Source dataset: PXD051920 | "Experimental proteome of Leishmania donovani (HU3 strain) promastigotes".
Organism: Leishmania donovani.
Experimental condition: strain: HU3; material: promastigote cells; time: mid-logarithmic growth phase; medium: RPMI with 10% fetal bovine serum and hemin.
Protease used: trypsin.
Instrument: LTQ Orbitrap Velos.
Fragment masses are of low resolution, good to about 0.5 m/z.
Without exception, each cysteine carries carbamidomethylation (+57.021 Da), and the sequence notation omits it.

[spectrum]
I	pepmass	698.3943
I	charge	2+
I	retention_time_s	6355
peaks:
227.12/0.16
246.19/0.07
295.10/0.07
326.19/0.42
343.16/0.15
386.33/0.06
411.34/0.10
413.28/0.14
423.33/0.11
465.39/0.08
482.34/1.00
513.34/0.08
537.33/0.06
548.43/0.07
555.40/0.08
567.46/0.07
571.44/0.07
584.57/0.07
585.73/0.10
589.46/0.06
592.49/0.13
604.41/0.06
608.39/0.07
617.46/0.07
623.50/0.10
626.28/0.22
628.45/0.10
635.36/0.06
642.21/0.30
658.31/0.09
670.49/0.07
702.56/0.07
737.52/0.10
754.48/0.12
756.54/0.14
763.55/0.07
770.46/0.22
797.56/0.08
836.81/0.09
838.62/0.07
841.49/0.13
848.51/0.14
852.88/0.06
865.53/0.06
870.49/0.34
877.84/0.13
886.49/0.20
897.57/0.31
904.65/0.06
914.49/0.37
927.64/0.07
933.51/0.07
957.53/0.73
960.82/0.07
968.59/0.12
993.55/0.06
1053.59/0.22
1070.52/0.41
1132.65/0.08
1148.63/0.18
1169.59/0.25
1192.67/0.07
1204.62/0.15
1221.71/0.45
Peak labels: y4 482.34, y6 +NC 756.54, y7 +N 870.49, y8 +S 957.53, y9 +I 1070.52, y10 +V 1169.59, b2 +LI 227.12, b3 +V 326.19, b7 754.48, b8 +C 914.49, b11 +PPI 1221.71, y4-NH3 465.39, y9-NH3 1053.59, b7-NH3 737.52, b8-NH3 897.57, b9-H2O 993.55, b11-NH3 1204.62, a4 411.34, a8 886.49, y11++ or y5 642.21
Best candidate: LIVISNNCPPIR
Certainty: near certain
Not ruled out: -
Mods: only the fixed ones
Mass error: +2.6 ppm
Bonds covered: 8 of 11
Neutral mass: 1394.774 Da